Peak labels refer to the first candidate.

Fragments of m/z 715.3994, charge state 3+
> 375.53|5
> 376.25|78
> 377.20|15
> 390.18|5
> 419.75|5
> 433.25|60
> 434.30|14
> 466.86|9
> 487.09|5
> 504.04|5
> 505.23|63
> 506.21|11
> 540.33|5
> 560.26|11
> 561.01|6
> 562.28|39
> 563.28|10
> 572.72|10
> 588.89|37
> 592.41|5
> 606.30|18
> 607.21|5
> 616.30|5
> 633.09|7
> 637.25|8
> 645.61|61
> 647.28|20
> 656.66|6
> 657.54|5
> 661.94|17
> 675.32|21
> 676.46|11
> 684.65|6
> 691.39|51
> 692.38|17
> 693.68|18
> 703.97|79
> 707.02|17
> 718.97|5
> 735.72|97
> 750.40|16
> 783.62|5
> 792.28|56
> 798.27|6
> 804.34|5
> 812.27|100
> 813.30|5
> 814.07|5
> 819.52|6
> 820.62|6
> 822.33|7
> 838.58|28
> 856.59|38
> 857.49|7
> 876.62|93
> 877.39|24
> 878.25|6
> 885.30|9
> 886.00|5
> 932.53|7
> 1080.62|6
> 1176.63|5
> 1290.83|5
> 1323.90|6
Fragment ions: 735.72 is b10(2+), 376.25 is y1, 433.25 is y2, 792.28 is b11(2+), 691.39 is b4, 562.28 is y3, 856.59 is b12(2+), 588.89 is b8-H2O(2+), 675.32 is y4, 661.94 is b9(2+), 692.38 is b4 13C, 377.20 is y1 13C, 434.30 is y2 13C, 676.46 is y4 13C, 563.28 is y3 13C, 466.86 is b6(2+) or y6-H2O(2+), 885.30 is b13(2+), 822.33 is y5, 819.52 is b5, 1176.63 is b8-H2O, 540.33 is b7(2+), 804.34 is y5-H2O
Interpretation: (tmt)-VFQSQIFDQFLEGK(tmt), very strong, 99%
Mods: a TMT 6/10/11-plex tag on the N-terminus and a TMT 6/10/11-plex tag on K14 | Elemental formula: C95[13C]8H156N20[15N]2O27 | Theoretical neutral mass: 2143.1719 Da | Matched intensity: 46% | Protein match: DNA polymerase epsilon catalytic subunit (PAPYR_5193, A0ABQ8UNM0) | Protein positions: 1642-1655 | Residues whose order the peaks leave open: V1-S4, I6-F7, D8-Q9

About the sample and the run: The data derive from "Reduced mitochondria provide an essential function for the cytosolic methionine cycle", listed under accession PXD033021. The biological source of the sample is Paratrimastix pyriformis. Experimental condition: material: cells; tmt channels: differential centrifugation subcellular fractions (LOPIT). The enzyme used for digestion was trypsin. How were the spectra acquired? On Orbitrap Fusion, using CID. Fragment m/z values are accurate only to about 0.5.